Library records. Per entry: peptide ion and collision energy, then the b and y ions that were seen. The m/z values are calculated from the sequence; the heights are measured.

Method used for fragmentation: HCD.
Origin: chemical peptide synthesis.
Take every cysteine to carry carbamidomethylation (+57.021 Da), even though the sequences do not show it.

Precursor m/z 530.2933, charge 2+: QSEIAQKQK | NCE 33
Mz 147.11 Int 39 y1
Mz 216.10 Int 21 b2
Mz 275.17 Int 27 y2
Mz 345.14 Int 13 b3
Mz 358.23 Int 20 y6++
Mz 403.27 Int 30 y3
Mz 466.26 Int 12 y8++
Mz 531.32 Int 22 y4
Mz 602.36 Int 100 y5
Mz 715.45 Int 43 y6
Mz 785.42 Int 9 b7
Mz 844.49 Int 37 y7
Mz 931.52 Int 27 y8

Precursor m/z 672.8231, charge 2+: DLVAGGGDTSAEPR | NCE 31
Mz 175.12 Int 10 y1
Mz 229.12 Int 88 b2
Mz 272.17 Int 29 y2
Mz 328.19 Int 31 b3
Mz 399.22 Int 5 b4
Mz 401.21 Int 4 y3
Mz 472.25 Int 6 y4
Mz 509.23 Int 4 y11++
Mz 513.27 Int 2 b6
Mz 558.77 Int 3 y12++
Mz 559.28 Int 11 y5
Mz 660.33 Int 22 y6
Mz 775.36 Int 6 y7
Mz 832.38 Int 11 y8
Mz 889.40 Int 24 y9
Mz 946.42 Int 82 y10
Mz 1017.46 Int 100 y11
Mz 1116.53 Int 8 y12

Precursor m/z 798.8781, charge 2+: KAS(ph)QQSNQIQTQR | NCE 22
Mz 175.12 Int 49 y1
Mz 200.14 Int 57 b2
Mz 367.14 Int 65 b3
Mz 404.23 Int 47 y3
Mz 532.28 Int 100 y4
Mz 623.25 Int 43 b5
Mz 645.37 Int 39 y5
Mz 699.31 Int 49 y11++
Mz 734.83 Int 62 y12++
Mz 952.39 Int 39 b8
Mz 974.50 Int 49 y8
Mz 1065.47 Int 66 b9
Mz 1102.56 Int 46 y9
Mz 1193.53 Int 57 b10
Mz 1230.62 Int 99 y10
Mz 1397.62 Int 50 y11
Mz 1422.64 Int 49 b12

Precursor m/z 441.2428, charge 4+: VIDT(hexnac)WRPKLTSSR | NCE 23
Mz 175.12 Int 3 y1
Mz 213.16 Int 100 b2
Mz 328.19 Int 20 b3
Mz 349.18 Int 3 y3
Mz 394.73 Int 3 y7++
Mz 472.79 Int 8 y8++
Mz 517.27 Int 18 y11+++
Mz 554.97 Int 23 y12+++
Mz 563.31 Int 9 y5
Mz 565.83 Int 46 y9++
Mz 788.46 Int 3 y7

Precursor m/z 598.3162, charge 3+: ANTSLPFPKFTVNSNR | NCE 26
Mz 186.09 Int 17 b2
Mz 287.14 Int 7 b3
Mz 374.17 Int 2 b4
Mz 487.25 Int 2 b5
Mz 490.24 Int 5 y4
Mz 531.79 Int 28 y9++
Mz 589.31 Int 4 y5
Mz 605.32 Int 6 y10++
Mz 653.85 Int 100 y11++
Mz 690.35 Int 5 y6
Mz 710.39 Int 18 y12++
Mz 753.91 Int 31 y13++
Mz 804.43 Int 49 y14++
Mz 837.42 Int 6 y7
Mz 861.45 Int 3 y15++
Mz 1062.57 Int 8 y9

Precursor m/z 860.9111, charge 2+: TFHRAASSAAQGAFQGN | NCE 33
Mz 133.06 Int 15 y1
Mz 318.14 Int 23 y3
Mz 386.18 Int 7 b3
Mz 465.23 Int 21 b9++
Mz 500.75 Int 16 b10++
Mz 542.28 Int 9 b4
Mz 564.78 Int 43 b11++
Mz 593.29 Int 100 b12++
Mz 628.81 Int 56 b13++
Mz 684.36 Int 15 b6
Mz 702.34 Int 13 b14++
Mz 721.33 Int 5 y7
Mz 736.85 Int 8 y15++
Mz 766.37 Int 6 b15++
Mz 771.39 Int 6 b7
Mz 794.88 Int 9 b16++
Mz 929.46 Int 22 b9
Mz 1000.50 Int 49 b10
Mz 1128.55 Int 46 b11
Mz 1185.58 Int 21 b12
Mz 1256.61 Int 36 b13
Mz 1403.68 Int 29 b14

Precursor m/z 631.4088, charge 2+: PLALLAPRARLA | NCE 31
Mz 203.14 Int 10 y2
Mz 211.14 Int 55 b2
Mz 282.18 Int 76 b3
Mz 377.74 Int 15 y7++
Mz 395.27 Int 58 b4
Mz 508.35 Int 34 b5
Mz 526.34 Int 27 y10++
Mz 530.34 Int 100 b10++
Mz 579.39 Int 21 b6
Mz 582.88 Int 22 y11++
Mz 683.43 Int 23 y6
Mz 754.47 Int 23 y7
Mz 867.55 Int 20 y8
Mz 980.64 Int 10 y9
Mz 1051.67 Int 10 y10

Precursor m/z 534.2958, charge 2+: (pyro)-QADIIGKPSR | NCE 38
Mz 175.12 Int 13 y1
Mz 183.08 Int 5 b2
Mz 262.15 Int 2 y2
Mz 272.66 Int 3 y5++
Mz 298.10 Int 15 b3
Mz 329.21 Int 12 y6++
Mz 359.20 Int 56 y3
Mz 385.75 Int 3 y7++
Mz 411.19 Int 16 b4
Mz 487.30 Int 9 y4
Mz 544.32 Int 100 y5
Mz 657.40 Int 39 y6
Mz 770.49 Int 2 y7

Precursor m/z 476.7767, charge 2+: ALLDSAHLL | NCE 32
Mz 132.10 Int 4 y1
Mz 185.13 Int 99 b2
Mz 245.19 Int 5 y2
Mz 298.21 Int 4 b3
Mz 382.24 Int 59 y3
Mz 384.72 Int 3 y7++
Mz 413.24 Int 2 b4
Mz 453.28 Int 11 y4
Mz 540.31 Int 38 y5
Mz 655.34 Int 93 y6
Mz 708.37 Int 2 b7
Mz 768.43 Int 100 y7
Mz 881.51 Int 4 y8

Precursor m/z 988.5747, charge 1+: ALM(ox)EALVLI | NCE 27
Mz 185.13 Int 2 b2
Mz 245.19 Int 1 y2
Mz 332.16 Int 9 b3
Mz 457.34 Int 1 y4
Mz 461.21 Int 27 b4
Mz 532.24 Int 69 b5
Mz 645.33 Int 100 b6
Mz 744.40 Int 82 b7
Mz 857.48 Int 25 b8